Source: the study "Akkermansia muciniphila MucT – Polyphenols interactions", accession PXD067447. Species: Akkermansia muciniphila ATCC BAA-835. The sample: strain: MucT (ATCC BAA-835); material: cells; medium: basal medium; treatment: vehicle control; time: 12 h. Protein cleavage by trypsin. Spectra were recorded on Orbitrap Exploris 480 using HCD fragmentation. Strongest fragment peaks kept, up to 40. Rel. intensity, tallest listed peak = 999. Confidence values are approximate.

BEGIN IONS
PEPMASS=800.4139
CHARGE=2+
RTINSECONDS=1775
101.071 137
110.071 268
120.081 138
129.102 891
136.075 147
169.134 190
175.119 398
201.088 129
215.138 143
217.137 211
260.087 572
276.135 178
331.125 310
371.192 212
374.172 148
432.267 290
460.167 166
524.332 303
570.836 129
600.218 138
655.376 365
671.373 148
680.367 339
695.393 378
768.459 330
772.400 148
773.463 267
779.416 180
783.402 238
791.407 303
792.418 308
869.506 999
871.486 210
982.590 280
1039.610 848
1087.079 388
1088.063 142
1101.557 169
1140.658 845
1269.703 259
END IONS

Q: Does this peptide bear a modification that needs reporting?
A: No reportable modification.

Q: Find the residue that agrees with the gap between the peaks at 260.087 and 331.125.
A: The residue mass of alanine (A) is 71.037, which matches the gap of 71.038.

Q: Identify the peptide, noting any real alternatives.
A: SGDAETGITIMHIVR
Estimated confidence: 0.99

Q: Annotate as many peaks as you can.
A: y7 (869.506); y9 (1039.610); y10 (1140.658); b3 (260.087); y1 (175.119); y5 (655.376); y6 (768.459); b4 (331.125); parent-18(2+) (791.407); y4 (524.332); y8 (982.590); Imm-H (110.071); y11 (1269.703); b5 (460.167); internal IT (215.138); internal AE (201.088); y10(2+) (570.836)

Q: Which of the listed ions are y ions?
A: y1, y4, y5, y6, y7, y8, y9, y10 and y11.

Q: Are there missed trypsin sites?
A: It has none.

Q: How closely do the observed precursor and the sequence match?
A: Calc. m/z 800.4116, error +2.9 ppm.

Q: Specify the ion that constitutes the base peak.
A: m/z 869.506 corresponds to y7, i.e. the last 7 residues (TIMHIVR), charge 1+.